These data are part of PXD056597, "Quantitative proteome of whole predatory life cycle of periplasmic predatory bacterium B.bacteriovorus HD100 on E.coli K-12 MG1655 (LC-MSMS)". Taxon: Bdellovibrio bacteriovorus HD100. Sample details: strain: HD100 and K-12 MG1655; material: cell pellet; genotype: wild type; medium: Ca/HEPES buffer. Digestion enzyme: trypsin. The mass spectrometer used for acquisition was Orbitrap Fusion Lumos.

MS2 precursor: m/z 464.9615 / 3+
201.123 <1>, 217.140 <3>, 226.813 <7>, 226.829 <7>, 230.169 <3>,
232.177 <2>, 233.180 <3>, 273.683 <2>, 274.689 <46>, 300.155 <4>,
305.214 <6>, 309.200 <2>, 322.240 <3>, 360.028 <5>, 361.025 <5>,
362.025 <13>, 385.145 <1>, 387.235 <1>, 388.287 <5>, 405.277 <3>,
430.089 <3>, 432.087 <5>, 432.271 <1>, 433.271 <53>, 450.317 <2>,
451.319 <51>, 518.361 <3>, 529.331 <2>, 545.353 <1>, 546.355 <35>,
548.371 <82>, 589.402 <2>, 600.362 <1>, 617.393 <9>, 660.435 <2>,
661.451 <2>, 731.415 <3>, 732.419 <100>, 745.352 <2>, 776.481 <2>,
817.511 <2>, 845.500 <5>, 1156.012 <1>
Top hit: (tmtpro)-QLADLPK(tmtpro) (0.99)
Modified residues: a TMTpro tag on the N-terminus and a TMTpro tag on K7
Calculated mass: 1391.8633 Da
Mass error: -0.5 ppm
Matched intensity: 83%
Bonds covered: 6 of 6
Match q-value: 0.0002
Order taken from the database: none
Fragment assignments:
ion	m/z
y2^2	274.689
int. LAD	300.155
intact tag	305.214
a1	405.277
b1	433.271
y1	451.319
a2	518.361
b2-NH3	529.331
b2	546.355
y2	548.371
a3	589.402
b3-NH3	600.362
b3	617.393
y3	661.451
b4	732.419
y4	776.481
a5	817.511
b5	845.500